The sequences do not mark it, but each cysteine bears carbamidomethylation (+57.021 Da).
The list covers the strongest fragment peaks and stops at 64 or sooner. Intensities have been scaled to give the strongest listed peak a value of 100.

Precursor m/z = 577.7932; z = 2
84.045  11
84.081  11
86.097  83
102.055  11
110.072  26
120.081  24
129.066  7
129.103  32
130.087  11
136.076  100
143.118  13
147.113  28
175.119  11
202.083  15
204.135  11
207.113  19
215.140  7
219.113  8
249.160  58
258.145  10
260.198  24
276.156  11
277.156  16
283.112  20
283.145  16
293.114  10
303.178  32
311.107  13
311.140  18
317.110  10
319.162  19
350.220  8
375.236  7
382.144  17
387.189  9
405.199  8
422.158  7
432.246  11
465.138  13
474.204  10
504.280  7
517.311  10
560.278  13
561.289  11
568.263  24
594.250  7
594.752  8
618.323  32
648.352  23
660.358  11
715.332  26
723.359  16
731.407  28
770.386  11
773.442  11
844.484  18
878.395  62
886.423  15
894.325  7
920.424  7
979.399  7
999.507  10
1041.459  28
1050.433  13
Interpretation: M[+15.9949]YALVEIN[+0.9840]GK
Assignment confidence: 0.99
Other candidates: -
Elemental formula: C51H83N11O17S
Precursor mass error: +2.5 ppm
Explained intensity: 37%
Ions assigned:
84.045  11 (immonium E-H2O)
84.081  11 (immonium K-NH3)
86.097  83 (immonium L/I)
102.055  11 (immonium E)
110.072  26 (unassigned)
120.081  24 (unassigned)
129.066  7 (unassigned)
129.103  32 (y1-H2O)
130.087  11 (y1-NH3)
136.076  100 (immonium Y)
143.118  13 (unassigned)
147.113  28 (y1)
175.119  11 (unassigned)
202.083  15 (unassigned)
204.135  11 (y2)
207.113  19 (unassigned)
215.140  7 (unassigned)
219.113  8 (unassigned)
249.160  58 (unassigned)
258.145  10 (unassigned)
260.198  24 (unassigned)
276.156  11 (unassigned)
277.156  16 (unassigned)
283.112  20 (a2)
283.145  16 (unassigned)
293.114  10 (unassigned)
303.178  32 (unassigned)
311.107  13 (b2)
311.140  18 (unassigned)
317.110  10 (unassigned)
319.162  19 (y3)
350.220  8 (unassigned)
375.236  7 (unassigned)
382.144  17 (b3)
387.189  9 (unassigned)
405.199  8 (unassigned)
422.158  7 (unassigned)
432.246  11 (y4)
465.138  13 (unassigned)
474.204  10 (unassigned)
504.280  7 (y9 2+)
517.311  10 (unassigned)
560.278  13 (unassigned)
561.289  11 (y5)
568.263  24 (unassigned)
594.250  7 (unassigned)
594.752  8 (unassigned)
618.323  32 (unassigned)
648.352  23 (unassigned)
660.358  11 (y6)
715.332  26 (unassigned)
723.359  16 (unassigned)
731.407  28 (unassigned)
770.386  11 (unassigned)
773.442  11 (y7)
844.484  18 (y8)
878.395  62 (unassigned)
886.423  15 (unassigned)
894.325  7 (unassigned)
920.424  7 (unassigned)
979.399  7 (unassigned)
999.507  10 (unassigned)
1041.459  28 (unassigned)
1050.433  13 (unassigned)

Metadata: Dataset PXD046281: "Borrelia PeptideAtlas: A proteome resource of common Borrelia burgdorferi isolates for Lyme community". Organism of origin: Borreliella burgdorferi. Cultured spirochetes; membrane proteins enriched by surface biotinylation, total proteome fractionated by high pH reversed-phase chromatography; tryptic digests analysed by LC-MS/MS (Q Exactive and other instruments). Recorded for this sample: run type: fraction series; strain: B31-5A4; extract: total proteome, high pH reversed-phase fractionation; fraction: fraction 13.